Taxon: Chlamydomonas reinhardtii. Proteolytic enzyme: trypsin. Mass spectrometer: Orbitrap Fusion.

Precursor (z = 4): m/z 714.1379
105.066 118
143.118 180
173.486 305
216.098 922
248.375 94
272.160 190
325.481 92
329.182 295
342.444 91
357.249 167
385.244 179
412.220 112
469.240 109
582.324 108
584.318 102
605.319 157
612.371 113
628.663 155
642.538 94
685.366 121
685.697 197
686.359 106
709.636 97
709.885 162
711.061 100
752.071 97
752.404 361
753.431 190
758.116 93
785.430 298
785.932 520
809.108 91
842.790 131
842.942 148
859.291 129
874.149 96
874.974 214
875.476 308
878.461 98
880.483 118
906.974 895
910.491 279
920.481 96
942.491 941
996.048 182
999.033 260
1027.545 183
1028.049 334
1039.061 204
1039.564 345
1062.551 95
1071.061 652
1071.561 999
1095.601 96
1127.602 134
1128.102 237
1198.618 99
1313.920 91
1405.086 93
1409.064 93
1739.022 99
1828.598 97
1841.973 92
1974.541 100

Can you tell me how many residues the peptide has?
28 residues.

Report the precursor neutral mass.
Neutral mass = 4 × (m/z − 1.00728) = 2852.522 Da.

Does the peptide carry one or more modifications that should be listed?
Yes, this peptide has oxidation on M18.

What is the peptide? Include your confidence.
SQLTGLISGLAGADLRPM(+15.99)SLGLSHSLSR, probability 99%

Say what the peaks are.
216.098: b2; 272.160: LTG internal; 329.182: b3; 385.244: LTGL internal; 412.220: b4-18; 469.240: b5-18; 582.324: b6-18; 628.663: y18(3+); 685.366: y20(3+); 685.697: y20(3+) 13C; 686.359: y6; 709.636: parent-18(4+); 709.885: parent-17(4+); 752.071: y22(3+); 753.431: y14-64(2+); 785.430: y14(2+); 785.932: y14(2+) 13C; 842.942: y15(2+); 874.974: y17-64(2+); 875.476: y17-64(2+) 13C; 878.461: y16(2+); 906.974: y17(2+); 910.491: y18-64(2+); 942.491: y18(2+); 999.033: y19(2+); 1027.545: y20(2+); 1028.049: b21(2+); 1039.061: y21-64(2+); 1039.564: y21-64(2+) 13C; 1062.551: y21-17(2+); 1071.061: y21(2+); 1071.561: y21(2+) 13C; 1095.601: y22-64(2+); 1127.602: y22(2+); 1128.102: b23(2+)

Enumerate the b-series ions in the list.
b2, b3, b21 and b23.